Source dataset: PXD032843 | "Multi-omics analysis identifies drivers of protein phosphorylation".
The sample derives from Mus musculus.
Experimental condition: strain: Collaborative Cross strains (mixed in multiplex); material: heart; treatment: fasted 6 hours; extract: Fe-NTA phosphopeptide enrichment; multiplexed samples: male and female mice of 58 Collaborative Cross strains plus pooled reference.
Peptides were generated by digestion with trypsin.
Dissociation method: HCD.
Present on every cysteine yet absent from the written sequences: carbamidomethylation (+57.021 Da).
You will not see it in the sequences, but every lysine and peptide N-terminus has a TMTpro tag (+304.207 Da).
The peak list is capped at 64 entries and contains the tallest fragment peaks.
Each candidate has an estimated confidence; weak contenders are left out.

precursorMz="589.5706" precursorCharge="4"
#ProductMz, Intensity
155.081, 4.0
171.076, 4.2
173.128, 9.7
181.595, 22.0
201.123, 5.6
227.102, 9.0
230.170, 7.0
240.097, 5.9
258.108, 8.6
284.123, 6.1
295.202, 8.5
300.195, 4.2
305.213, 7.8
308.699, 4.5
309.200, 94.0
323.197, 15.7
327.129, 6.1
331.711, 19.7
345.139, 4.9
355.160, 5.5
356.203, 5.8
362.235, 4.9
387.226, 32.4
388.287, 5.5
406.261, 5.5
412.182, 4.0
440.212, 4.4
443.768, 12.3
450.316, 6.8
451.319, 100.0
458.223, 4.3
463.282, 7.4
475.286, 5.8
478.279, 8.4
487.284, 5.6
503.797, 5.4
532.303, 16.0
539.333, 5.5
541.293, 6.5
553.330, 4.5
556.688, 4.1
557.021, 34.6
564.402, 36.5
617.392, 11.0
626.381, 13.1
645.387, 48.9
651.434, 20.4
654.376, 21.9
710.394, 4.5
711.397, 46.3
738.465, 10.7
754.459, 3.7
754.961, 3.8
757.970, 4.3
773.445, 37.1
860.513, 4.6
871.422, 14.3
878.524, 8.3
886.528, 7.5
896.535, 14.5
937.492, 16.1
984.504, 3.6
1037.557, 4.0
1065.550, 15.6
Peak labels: 451.319 [y1], 645.387 [b4-H3PO4], 773.445 [b5-H3PO4], 564.402 [y2], 651.434 [y3], 532.303 [b3-H3PO4], 896.535 [y6], 871.422 [b5], 738.465 [y4], 878.524 [y6-H2O], 305.213 [tag ion], 886.528 [b6-H3PO4], 463.282 [b2], 406.261 [b1], 984.504 [b6]
Likeliest peptide: TGS(ph)LQLSSTSIGTSSLK [confident, 99%]
Calculated monoisotopic mass: 2354.2591 Da
Precursor error: -2.5 ppm
Cleavages seen: 9 of 16
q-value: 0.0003
Protein: Cordon-bleu protein-like 1 (Cobll1, Q3UMF0)
Protein positions: 382-398
Precursor neutral mass: 2354.253 Da
Residues whose order the peaks leave open: S3-Q5, S7-I11, G12-T13